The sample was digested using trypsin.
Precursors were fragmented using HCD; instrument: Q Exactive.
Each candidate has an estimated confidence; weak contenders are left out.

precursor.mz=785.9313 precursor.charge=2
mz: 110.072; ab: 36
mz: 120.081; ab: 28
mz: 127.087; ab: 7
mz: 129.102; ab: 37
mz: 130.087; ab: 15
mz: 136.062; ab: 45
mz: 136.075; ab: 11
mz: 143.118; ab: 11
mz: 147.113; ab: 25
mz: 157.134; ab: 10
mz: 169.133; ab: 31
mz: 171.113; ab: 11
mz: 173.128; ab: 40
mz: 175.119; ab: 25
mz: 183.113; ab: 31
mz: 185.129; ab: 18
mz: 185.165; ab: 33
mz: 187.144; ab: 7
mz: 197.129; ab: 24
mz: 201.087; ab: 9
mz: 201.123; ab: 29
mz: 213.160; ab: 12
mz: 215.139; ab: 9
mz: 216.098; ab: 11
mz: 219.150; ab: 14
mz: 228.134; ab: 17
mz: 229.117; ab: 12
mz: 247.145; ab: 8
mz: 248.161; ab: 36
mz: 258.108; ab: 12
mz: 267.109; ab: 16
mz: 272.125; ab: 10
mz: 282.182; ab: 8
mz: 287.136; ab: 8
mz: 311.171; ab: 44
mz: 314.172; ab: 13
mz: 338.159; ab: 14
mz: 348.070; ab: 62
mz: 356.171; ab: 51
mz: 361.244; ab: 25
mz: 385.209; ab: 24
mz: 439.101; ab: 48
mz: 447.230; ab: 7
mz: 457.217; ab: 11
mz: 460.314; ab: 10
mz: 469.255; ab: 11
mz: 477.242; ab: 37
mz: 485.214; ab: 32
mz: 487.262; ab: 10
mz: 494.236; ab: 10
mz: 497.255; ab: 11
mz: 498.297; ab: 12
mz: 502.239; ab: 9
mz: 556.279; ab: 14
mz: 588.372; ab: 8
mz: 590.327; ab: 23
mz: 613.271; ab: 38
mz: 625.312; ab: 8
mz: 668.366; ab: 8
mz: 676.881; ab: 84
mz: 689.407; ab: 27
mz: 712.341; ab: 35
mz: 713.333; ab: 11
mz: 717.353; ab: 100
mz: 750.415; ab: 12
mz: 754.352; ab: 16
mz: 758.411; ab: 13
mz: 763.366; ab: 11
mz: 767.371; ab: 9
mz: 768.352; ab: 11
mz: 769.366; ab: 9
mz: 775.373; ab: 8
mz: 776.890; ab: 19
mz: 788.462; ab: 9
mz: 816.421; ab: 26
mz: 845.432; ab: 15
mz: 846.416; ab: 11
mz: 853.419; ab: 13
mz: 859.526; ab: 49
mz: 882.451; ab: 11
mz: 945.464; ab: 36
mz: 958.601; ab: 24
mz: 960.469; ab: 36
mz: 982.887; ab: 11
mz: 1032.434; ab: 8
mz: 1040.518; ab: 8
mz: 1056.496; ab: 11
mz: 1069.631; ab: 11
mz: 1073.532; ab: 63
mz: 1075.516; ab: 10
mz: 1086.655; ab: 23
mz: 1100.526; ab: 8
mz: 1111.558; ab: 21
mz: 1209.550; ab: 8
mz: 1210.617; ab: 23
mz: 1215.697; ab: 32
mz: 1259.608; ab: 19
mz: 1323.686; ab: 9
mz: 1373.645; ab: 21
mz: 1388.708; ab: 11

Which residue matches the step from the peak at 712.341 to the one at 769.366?
The spacing comes out at 57.025. That corresponds to glycine (G), residue mass 57.021.

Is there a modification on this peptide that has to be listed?
No, nothing to report.

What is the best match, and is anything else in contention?
AFHEQVGITGAVLTK, 99%

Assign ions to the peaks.
110.072: imm H, 120.081: imm F, 129.102: y1-H2O, 130.087: y1-NH3, 147.113: y1, 228.134: int GAV, 248.161: y2, 338.159: b3-H2O, 356.171: b3, 361.244: y3, 457.217: a4, 460.314: y4, 485.214: b4, 494.236: int HEQV, 556.279: b11++, 588.372: y6, 613.271: b5, 668.366: y13-NH3++, 676.881: y13++, 712.341: b6, 750.415: y14++, 769.366: b7, 859.526: y9, 882.451: b8, 958.601: y10, 1040.518: b10, 1069.631: y11-NH3, 1086.655: y11, 1111.558: b11, 1210.617: b12, 1215.697: y12